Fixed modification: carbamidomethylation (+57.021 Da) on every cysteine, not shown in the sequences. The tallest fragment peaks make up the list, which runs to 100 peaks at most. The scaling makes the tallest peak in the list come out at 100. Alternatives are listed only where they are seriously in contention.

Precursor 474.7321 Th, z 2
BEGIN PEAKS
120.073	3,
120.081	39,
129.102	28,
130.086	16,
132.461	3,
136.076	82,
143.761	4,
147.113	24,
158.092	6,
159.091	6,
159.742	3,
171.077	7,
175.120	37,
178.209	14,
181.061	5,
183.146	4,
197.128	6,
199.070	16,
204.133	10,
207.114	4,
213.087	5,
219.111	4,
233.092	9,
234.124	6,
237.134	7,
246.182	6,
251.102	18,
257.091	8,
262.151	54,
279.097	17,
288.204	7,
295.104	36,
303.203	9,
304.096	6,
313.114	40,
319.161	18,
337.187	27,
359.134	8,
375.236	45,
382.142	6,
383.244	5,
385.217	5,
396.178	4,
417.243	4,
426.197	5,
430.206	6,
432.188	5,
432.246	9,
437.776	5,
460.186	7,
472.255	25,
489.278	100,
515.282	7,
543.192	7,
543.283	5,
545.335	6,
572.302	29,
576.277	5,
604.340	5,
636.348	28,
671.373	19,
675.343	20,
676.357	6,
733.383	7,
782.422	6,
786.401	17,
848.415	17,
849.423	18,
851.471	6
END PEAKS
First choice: (-17.03)-QSNFNLSR
Confidence: near certain
Alternative assignments: none in contention
Modified residues: cyclisation to pyroglutamate on the N-terminus | Calculated mass: 947.4461 Da | Cleavages seen: 6 of 7 | Species: Trichoplusia ni | Measured neutral mass: 947.450 Da | Order not fixed by the main ion series: Q1-S2
Fragment annotation:
175.120 y1
262.151 y2
375.236 y3
489.278 y4
636.348 y5
199.070 b2
313.114 b3
460.186 b4
158.092 y1-NH3
472.255 y4-NH3
181.061 b2-H2O
295.104 b3-H2O
171.077 a2
432.188 a4
120.081 imm F

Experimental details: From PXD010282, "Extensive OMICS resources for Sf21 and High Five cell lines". Species in the dataset: Spodoptera frugiperda and Trichoplusia ni. The digest was prepared with trypsin. Multiply charged fragments may be listed at their singly charged m/z, since the data were charge-deconvoluted.